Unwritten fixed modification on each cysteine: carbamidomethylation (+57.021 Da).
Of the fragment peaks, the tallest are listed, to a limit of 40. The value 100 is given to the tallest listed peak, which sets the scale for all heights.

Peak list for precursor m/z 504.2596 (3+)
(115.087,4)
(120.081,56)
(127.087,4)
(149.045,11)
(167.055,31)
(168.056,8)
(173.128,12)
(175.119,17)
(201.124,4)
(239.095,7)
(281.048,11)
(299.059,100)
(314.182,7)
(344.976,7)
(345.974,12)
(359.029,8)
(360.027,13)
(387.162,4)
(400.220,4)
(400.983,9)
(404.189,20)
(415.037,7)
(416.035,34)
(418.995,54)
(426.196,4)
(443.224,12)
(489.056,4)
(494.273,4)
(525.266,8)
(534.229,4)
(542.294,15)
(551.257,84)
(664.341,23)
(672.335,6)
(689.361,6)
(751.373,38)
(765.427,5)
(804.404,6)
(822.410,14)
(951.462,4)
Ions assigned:
- 175.119: y_1
- 404.189: y_3
- 551.257: y_4
- 664.341: y_5
- 751.373: y_6
- 822.410: y_7
- 314.182: b_3
- 443.224: b_4
- 542.294: b_5
- 689.361: b_6
- 387.162: y_3-NH3
- 534.229: y_4-NH3
- 804.404: y_7-H2O
- 951.462: y_8-H2O
- 426.196: b_4-NH3
- 525.266: b_5-NH3
- 672.335: b_6-NH3
- 115.087: a_2
- 173.128: internal SL-CO
- 201.124: internal SL
- 400.220: internal K(+43.01)EV
- 120.081: imm. F
Peptide: AAK(+43.01)EVFASLFNDR
Conf.: medium
Alternative assignments: (+43.01)-AAKEVFASLFNDR (very low)
Localization is not certain.
Observed mass: 1509.757 Da

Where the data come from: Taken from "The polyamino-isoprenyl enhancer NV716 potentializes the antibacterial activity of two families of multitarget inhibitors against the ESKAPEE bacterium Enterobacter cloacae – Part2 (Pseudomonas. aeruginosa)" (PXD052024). Organism: Pseudomonas aeruginosa BWHPSA046. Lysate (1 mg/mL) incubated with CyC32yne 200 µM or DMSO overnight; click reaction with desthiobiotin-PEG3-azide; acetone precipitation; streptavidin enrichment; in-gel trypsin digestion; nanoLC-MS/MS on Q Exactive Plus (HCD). Sample details: strain: PAO1; material: total cell lysate; extract: streptavidin enrichment of desthiobiotin-clicked proteins. Cleaved with trypsin. Spectrometer: Q Exactive Plus. The software merged each recognised isotope cluster into one peak at charge 1.